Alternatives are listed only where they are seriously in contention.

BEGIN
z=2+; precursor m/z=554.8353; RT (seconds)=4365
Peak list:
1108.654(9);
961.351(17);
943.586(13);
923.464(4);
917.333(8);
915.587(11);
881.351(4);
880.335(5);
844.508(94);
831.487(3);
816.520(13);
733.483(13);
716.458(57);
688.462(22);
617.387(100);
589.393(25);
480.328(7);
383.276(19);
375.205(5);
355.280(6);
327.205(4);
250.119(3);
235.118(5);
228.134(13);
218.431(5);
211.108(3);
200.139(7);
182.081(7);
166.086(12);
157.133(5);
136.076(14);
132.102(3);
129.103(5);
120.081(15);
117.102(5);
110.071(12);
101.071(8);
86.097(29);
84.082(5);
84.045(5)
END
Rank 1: RLIPHVQVF
Probability: 0.99
Mods: none; Molecular formula: C53H85N15O11; Error: +0.7 ppm; Explained intensity: 80%; Cleavages seen: 6 of 8; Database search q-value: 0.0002; Protein: Endoplasmic reticulum transmembrane helix translocase (ATP13A1, Q9HD20); Residues: 829-837; Organism: Homo sapiens; Measured neutral mass: 1107.656 Da; Stretches of unproven order: R1-I3
Ion assignments: imm(Q-17) 84.045 | imm(L/I) 86.097 | imm(Q) 101.071 | imm(H) 110.071 | imm(F) 120.081 | y1 166.086 | VQ-28 internal 200.139 | VQ internal 228.134 | PH internal 235.118 | a3 355.280 | y3-18 375.205 | b3 383.276 | b4 480.328 | a5 589.393 | b5 617.387 | a6 688.462 | b6 716.458 | a7 816.520 | b7 844.508 | a8 915.587 | b8 943.586

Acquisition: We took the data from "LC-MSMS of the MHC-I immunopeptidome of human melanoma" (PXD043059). The sample was sourced from Homo sapiens. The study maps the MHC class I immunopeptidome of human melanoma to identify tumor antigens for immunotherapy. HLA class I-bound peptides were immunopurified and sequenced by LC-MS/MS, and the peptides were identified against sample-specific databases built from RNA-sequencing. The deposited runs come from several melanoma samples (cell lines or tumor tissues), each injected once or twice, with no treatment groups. The sample: extract: MHC class I immunoprecipitated peptides. Proteolytic digestion was not part of the sample preparation. Data were collected on orbitrap.